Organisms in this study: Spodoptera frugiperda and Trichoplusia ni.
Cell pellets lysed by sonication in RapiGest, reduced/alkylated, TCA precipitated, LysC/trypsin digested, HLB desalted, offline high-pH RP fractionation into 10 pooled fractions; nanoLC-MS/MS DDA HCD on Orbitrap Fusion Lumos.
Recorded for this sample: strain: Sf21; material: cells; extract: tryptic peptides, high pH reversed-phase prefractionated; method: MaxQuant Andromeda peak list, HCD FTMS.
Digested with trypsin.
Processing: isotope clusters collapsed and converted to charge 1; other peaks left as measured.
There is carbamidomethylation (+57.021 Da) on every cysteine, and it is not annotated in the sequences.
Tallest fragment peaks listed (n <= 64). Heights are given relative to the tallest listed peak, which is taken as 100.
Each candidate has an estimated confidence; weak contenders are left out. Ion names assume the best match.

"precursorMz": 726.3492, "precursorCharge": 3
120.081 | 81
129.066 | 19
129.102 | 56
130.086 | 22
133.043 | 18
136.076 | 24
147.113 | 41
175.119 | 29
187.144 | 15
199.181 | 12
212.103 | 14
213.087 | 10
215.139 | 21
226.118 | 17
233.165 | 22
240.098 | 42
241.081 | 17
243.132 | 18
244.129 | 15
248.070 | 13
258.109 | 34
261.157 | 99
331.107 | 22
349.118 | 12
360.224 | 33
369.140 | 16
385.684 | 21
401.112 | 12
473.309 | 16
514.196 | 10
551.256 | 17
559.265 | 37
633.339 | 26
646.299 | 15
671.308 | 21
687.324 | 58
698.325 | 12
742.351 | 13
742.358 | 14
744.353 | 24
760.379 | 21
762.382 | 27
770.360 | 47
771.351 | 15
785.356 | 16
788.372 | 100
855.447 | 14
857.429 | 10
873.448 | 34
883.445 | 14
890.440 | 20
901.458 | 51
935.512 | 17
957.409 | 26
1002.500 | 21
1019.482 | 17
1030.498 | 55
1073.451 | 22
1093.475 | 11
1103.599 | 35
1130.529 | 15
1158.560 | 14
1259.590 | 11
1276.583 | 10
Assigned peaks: [(147.113, "y(1)+ +K"), (261.157, "y(2)+ +N"), (360.224, "y(3)+ +V"), (473.309, "y(4)+ +L"), (633.339, "y(5)+ +C"), (762.382, "y(6)+ +E"), (890.440, "y(7)+ +Q"), (1019.482, "y(8)+ +E"), (1276.583, "y(10)+ +EQ"), (559.265, "b(4)+"), (687.324, "b(5)+ +Q"), (788.372, "b(6)+ +T"), (901.458, "b(7)+ +L"), (1030.498, "b(8)+ +E"), (1158.560, "b(9)+ +Q"), (129.102, "y(1)-H2O+"), (130.086, "y(1)-NH3+"), (244.129, "y(2)-NH3+"), (770.360, "b(6)-H2O+"), (771.351, "b(6)-NH3+"), (385.684, "b(6)-H2O++"), (883.445, "b(7)-H2O+"), (133.043, "a(1)+"), (760.379, "a(6)+"), (1002.500, "a(8)+"), (187.144, "internal TL-CO"), (215.139, "internal TL"), (240.098, "internal EQ-H2O"), (243.132, "internal LE"), (258.109, "internal EQ")]
Sequence: CRLEQTLEQEQECLVNK
Certainty: 99%
Modifications: only the fixed ones
Chemical formula: C88H149N27O33S2
Precursor mass error: +0.2 ppm
Bonds covered: 13 of 16
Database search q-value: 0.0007
Neutral mass: 2176.026 Da
Order taken from the database: C1-E4